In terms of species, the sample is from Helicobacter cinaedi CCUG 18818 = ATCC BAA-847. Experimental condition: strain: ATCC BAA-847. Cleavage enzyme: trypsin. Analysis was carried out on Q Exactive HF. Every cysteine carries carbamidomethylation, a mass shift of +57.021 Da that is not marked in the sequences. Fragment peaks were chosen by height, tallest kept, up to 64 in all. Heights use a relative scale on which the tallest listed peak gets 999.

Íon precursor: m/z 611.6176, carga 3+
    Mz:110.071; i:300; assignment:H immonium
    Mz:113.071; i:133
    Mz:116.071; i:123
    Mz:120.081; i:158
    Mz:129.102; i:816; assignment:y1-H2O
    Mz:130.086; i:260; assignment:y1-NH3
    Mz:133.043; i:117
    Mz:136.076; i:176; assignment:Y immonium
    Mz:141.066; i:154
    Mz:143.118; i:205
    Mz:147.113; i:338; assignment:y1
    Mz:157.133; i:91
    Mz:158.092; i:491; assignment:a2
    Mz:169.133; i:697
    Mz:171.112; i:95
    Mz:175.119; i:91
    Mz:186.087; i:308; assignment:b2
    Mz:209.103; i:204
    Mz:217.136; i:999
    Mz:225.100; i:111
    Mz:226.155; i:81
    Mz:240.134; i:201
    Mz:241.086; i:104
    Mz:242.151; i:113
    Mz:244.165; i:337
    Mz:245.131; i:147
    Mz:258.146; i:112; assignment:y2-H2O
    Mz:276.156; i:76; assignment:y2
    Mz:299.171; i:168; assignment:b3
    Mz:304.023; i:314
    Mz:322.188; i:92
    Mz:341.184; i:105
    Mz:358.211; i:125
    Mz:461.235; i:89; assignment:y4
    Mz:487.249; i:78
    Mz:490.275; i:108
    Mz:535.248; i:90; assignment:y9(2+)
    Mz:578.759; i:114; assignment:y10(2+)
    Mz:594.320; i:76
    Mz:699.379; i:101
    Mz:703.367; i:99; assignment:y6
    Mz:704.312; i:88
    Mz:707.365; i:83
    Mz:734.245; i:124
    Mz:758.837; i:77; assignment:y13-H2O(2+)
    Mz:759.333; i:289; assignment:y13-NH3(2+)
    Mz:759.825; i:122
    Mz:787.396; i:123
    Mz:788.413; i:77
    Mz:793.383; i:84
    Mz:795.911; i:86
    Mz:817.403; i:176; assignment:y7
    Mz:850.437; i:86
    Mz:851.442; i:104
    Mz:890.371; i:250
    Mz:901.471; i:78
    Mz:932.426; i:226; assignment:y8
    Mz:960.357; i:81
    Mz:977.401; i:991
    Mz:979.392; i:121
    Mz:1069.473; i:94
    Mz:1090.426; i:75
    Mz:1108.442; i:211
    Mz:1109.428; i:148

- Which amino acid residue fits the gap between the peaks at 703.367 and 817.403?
  The separation is 114.036, consistent with asparagine (N) at residue mass 114.043.

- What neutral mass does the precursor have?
  1831.831 Da, the result of (m/z minus 1.00728) times 3.

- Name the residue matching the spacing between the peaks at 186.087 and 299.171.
  Gap of 113.084 observed, consistent with residue mass 113.084 for leucine or isoleucine (L/I).

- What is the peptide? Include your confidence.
  NALQSYSHN(deam)NELNAEK (confidence 0.95)

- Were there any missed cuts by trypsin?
  None present.